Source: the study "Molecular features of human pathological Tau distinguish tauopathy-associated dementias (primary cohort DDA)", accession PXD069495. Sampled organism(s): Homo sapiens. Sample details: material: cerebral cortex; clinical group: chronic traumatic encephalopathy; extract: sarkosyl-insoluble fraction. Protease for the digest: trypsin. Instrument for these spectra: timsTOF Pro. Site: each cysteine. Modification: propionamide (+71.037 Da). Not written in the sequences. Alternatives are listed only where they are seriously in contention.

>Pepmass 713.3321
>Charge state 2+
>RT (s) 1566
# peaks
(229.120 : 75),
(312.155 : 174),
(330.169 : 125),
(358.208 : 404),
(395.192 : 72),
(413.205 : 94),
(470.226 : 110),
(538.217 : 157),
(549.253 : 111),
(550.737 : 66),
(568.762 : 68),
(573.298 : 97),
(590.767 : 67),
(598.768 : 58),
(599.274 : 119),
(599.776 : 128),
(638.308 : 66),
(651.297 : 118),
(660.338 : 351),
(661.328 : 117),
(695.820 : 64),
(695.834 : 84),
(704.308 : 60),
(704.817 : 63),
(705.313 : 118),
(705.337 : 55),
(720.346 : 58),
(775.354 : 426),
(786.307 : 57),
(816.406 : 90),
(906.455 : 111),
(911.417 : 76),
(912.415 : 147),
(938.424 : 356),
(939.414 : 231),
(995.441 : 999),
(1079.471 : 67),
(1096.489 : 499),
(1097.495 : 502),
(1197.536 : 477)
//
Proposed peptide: unknown